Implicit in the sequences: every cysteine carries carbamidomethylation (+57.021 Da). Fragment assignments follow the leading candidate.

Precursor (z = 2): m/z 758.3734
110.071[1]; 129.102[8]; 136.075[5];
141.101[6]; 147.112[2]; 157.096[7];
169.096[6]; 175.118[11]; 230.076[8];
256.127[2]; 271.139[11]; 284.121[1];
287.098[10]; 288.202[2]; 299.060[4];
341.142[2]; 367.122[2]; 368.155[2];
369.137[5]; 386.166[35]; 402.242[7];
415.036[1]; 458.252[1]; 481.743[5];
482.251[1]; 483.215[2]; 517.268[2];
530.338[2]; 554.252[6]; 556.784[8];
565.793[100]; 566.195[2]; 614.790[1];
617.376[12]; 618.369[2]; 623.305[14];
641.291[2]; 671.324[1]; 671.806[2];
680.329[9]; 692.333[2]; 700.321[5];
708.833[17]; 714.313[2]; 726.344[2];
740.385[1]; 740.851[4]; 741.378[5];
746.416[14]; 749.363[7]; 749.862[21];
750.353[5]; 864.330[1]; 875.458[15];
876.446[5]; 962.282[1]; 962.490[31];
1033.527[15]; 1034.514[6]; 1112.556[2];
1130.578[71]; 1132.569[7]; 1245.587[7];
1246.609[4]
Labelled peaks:
mz,ion
175.118,y1 +R
288.202,y2 +L
402.242,y3 +N
530.338,y4 +K
617.376,y5 +S
746.416,y6 +E
875.458,y7 +E
962.490,y8 +S
481.743,y8(2+)
1033.527,y9 +A
517.268,y9(2+)
1130.578,y10 +P
565.793,y10(2+)
1245.587,y11 +D
623.305,y11(2+)
680.329,y12(2+) +N
708.833,y13(2+) +G
157.096,b2 +VG
271.139,b3 +N
386.166,b4 +D
483.215,b5 +P
554.252,b6 +A
641.291,b7 +S
671.324,b13(2+)
1112.556,y10-18
556.784,y10-18(2+)
614.790,y11-17(2+)
671.806,y12-17(2+)
700.321,y13-17(2+)
368.155,b4-18
369.137,b4-17
129.102,a2
749.363,prec-18(2+)
749.862,prec-17(2+)
141.101,int PA-28
169.096,int PA
230.076,int ND
256.127,int PAS
284.121,int DPA
287.098,int GND
Candidate peptides:
* VGNDPASEESKNLR [near certain, 99%]
Error: -0.2 ppm | Share of listed intensity explained: 87% | Precursor neutral mass: 1514.732 Da | Residues the ladder does not order: none

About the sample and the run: The protease used was trypsin.